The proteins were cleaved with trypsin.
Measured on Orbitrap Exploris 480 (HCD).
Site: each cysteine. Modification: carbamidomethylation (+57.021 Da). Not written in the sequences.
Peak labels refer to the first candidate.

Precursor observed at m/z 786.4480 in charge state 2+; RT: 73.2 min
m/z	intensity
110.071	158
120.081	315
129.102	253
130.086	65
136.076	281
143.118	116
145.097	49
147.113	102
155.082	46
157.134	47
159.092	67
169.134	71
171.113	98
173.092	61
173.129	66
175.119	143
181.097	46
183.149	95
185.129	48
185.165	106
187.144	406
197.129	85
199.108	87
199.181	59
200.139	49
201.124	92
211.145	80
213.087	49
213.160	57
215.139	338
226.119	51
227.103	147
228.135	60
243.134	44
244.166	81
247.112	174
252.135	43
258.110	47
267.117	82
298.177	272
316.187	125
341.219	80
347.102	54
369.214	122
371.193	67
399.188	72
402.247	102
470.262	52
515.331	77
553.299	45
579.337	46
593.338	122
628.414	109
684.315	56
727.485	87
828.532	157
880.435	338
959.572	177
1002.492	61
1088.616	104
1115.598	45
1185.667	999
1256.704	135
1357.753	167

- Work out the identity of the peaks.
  [(1185.67, "y11"), (187.14, "a2"), (215.14, "b2"), (298.18, "b3-H2O"), (959.57, "y9"), (1357.75, "y13"), (828.53, "y8"), (227.10, "internal PE"), (175.12, "y1"), (1256.70, "y12"), (316.19, "b3"), (593.34, "y11^2"), (369.21, "b4-H2O"), (143.12, "internal LG-CO"), (628.41, "y6"), (185.17, "internal VL-CO"), (1088.62, "y10"), (402.25, "y4"), (171.11, "internal LG"), (201.12, "internal TV"), (199.11, "internal PE-CO"), (727.49, "y7"), (197.13, "b2-H2O"), (341.22, "internal LLGG"), (515.33, "y5"), (399.19, "internal TAPE"), (173.13, "internal TV-CO"), (173.09, "internal TA"), (228.14, "internal LGG"), (213.16, "internal VL"), (145.10, "internal TA-CO"), (155.08, "internal TA-H2O")]

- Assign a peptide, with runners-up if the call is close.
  {"TLTAPEMTVLLGGLR": 0.99}

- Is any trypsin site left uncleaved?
  Missed cleavages: none.